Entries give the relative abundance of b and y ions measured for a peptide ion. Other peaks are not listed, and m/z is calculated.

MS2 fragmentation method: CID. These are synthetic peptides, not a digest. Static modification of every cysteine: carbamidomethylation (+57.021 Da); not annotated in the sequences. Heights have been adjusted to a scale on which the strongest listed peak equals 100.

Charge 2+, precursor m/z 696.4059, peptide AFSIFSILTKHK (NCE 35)
219.113 10 b2
284.172 31 y2
306.145 19 b3
412.267 12 y3
413.761 4 y7++
419.229 8 b4
487.295 14 y8++
513.314 42 y4
543.837 9 y9++
554.824 3 b10++
566.297 11 b5
587.353 71 y10++
623.353 24 b11++
626.398 46 y5
653.329 14 b6
660.887 16 y11++
739.482 23 y6
766.413 8 b7
826.515 81 y7
879.497 9 b8
973.583 100 y8
980.545 11 b9
1086.667 12 y9
1108.640 10 b10
1173.699 20 y10
1245.699 4 b11

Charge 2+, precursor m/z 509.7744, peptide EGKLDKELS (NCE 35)
219.134 17 y2
416.742 33 y7++
445.253 100 y8++
457.253 100 b8++
476.271 33 y4
591.298 33 y5
704.383 50 y6

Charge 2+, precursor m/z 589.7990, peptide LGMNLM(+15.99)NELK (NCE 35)
260.197 24 y2
302.153 5 b3
389.239 10 y3
416.196 17 b4
439.226 7 y7++
503.282 41 y4
504.746 80 y8++
529.280 20 b5
533.257 39 y9++
650.318 100 y5
676.316 10 b6
763.402 63 y6
790.359 5 b7
877.445 93 y7
919.401 20 b8
1008.485 17 y8
1032.485 22 b9
1065.507 27 y9

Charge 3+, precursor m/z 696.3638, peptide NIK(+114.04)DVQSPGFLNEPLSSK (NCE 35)
228.134 6 b2
234.145 2 y2
321.177 3 y3
342.687 2 b5++
387.703 1 y7++
406.717 1 b6++
444.245 3 y8++
450.233 4 b7++
470.272 8 b3
498.759 1 b8++
517.779 4 y9++
527.270 2 b9++
531.314 20 y5
585.299 9 b4
594.817 100 y11++
600.804 15 b10++
638.333 84 y12++
657.346 14 b11++
660.356 10 y6
684.367 16 b5
714.367 6 b12++
751.896 3 y14++
774.399 30 y7
778.889 11 b13++
809.410 6 y15++
812.426 24 b6
827.415 1 b14++
883.957 5 b15++
887.483 16 y8
899.458 23 b7
927.473 6 b16++
930.479 52 y16++
970.989 3 b17++
1034.552 3 y9
1053.532 1 b9
1091.573 3 y10
1188.626 6 y11
1200.601 2 b10
1275.658 2 y12

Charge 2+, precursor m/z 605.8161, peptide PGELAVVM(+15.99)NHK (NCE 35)
284.172 59 y2
372.197 2 y6++
397.208 50 b4
398.215 18 y3
407.716 2 y7++
464.258 6 y8++
468.245 49 b5
528.779 14 y9++
532.763 10 b10++
545.250 44 y4
557.290 30 y10++
567.314 64 b6
644.318 93 y5
666.382 20 b7
743.387 97 y6
813.417 9 b8
814.424 100 y7
927.508 32 y8
1056.551 4 y9
1064.519 12 b10
1113.572 4 y10

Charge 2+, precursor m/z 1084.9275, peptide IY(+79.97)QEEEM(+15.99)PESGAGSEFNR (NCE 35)
357.121 3 b2
436.230 5 y3
485.180 7 b3
565.273 5 y4
575.760 1 y11++
614.222 8 b4
649.278 2 y12++
652.305 7 y5
709.326 23 y6
713.799 1 y13++
743.265 10 b5
778.320 1 y14++
780.363 7 y7
837.385 24 y8
842.841 2 y15++
872.307 14 b6
906.871 11 y16++
924.417 22 y9
1019.343 53 b7
1028.385 15 y17++
1053.460 58 y10
1116.396 1 b8
1150.512 100 y11
1245.438 10 b9
1297.548 21 y12
1332.470 5 b10
1389.492 3 b11
1426.590 10 y13
1460.529 9 b12
1517.550 3 b13
1555.633 5 y14
1604.582 1 b14
1684.676 3 y15
1733.625 3 b15
1880.693 2 b16
1994.736 2 b17